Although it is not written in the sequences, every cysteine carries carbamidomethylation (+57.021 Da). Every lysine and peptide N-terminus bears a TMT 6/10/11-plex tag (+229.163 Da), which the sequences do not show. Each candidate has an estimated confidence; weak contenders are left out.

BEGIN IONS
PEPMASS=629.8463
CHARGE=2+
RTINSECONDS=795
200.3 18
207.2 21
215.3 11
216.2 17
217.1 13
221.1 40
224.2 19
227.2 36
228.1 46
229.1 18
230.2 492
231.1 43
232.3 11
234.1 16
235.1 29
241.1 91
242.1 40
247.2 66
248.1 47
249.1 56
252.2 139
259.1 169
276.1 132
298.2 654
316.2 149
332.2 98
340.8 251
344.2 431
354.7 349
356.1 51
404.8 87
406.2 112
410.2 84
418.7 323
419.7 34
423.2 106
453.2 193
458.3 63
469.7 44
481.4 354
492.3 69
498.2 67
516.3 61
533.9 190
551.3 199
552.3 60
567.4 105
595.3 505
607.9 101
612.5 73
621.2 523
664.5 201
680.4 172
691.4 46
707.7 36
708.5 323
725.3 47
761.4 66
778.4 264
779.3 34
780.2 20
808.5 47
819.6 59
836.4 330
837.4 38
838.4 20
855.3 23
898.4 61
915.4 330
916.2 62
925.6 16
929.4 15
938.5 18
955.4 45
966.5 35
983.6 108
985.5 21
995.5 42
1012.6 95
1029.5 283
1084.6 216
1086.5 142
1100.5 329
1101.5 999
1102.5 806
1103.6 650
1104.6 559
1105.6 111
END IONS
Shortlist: {"NHNIQFTR": 0.99}
PTMs: only the fixed ones | Formula: C52[13C]4H88N17[15N]O15 | From protein: Sucrase-isomaltase, intestinal (Sis, F8VQM5) | Taxon: Mus musculus | Precursor neutral mass: 1257.678 Da | Order not fixed by the main ion series: none
Ion assignments:
m/z 276.1: y2
m/z 423.2: y3
m/z 551.3: y4
m/z 664.5: y5
m/z 778.4: y6
m/z 915.4: y7
m/z 458.3: y7^2
m/z 344.2: b1
m/z 481.4: b2
m/z 595.3: b3
m/z 708.5: b4
m/z 354.7: b4^2
m/z 836.4: b5
m/z 418.7: b5^2
m/z 983.6: b6
m/z 1084.6: b7
m/z 259.1: y2-17
m/z 406.2: y3-17
m/z 761.4: y6-17
m/z 898.4: y7-17
m/z 691.4: b4-17
m/z 966.5: b6-17
m/z 316.2: a1
m/z 453.2: a2
m/z 567.4: a3
m/z 680.4: a4
m/z 808.5: a5
m/z 621.2: p-18^2
m/z 552.3: y4 M+1
m/z 779.3: y6 M+1
m/z 837.4: b5 M+1
m/z 916.2: y7 M+1

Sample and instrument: Source species: Mus musculus. Mice were treated with chemotherapy (doxorubicin, cyclophosphamide and paclitaxel) to relate intestinal inflammation, gut microbiome changes and cognitive changes. Proteins were quantified in one TMT multiplex combining treated and control samples, split into basic-pH super-fractions. The proteins had been digested by trypsin. The experiment used Orbitrap Eclipse as its mass spectrometer. Fragment masses are of low resolution, good to about 0.5 m/z.